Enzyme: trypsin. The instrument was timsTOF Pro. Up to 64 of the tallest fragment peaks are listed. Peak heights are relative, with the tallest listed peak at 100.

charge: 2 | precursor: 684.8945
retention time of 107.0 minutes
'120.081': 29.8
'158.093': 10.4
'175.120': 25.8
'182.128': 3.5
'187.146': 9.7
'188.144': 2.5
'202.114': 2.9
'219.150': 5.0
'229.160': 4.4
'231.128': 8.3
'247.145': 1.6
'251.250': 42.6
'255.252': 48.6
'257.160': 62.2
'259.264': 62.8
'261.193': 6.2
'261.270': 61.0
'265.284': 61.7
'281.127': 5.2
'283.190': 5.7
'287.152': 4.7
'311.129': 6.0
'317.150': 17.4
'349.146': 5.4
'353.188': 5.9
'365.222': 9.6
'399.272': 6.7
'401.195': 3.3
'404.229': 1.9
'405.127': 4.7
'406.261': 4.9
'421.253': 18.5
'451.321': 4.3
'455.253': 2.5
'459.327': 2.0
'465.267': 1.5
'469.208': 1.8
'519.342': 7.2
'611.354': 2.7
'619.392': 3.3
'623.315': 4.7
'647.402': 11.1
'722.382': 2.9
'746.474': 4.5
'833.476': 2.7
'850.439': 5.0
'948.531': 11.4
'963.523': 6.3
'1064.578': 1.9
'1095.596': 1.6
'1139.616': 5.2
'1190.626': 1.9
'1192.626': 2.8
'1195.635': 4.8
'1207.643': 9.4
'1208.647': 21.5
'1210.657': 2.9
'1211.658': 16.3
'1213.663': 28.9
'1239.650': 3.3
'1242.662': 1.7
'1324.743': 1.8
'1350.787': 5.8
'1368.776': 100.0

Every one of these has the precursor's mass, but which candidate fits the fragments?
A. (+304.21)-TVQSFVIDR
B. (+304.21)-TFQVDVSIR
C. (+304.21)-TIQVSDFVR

C; (+304.21)-TIQVSDFVR. Matched b and y ions per candidate: 3 for A, 3 for B and 12 for C.

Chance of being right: 0.99
What each peak is:
y1: 175.120
y3: 421.253
y5: 623.315
y6: 722.382
y7: 850.439
y8: 963.523
b1: 406.261
b2: 519.342
b3: 647.402
b4: 746.474
b6: 948.531
b7: 1095.596
y1-NH3: 158.093
y2-NH3: 257.160
y3-NH3: 404.229
precursor: 1368.776
imm F: 120.081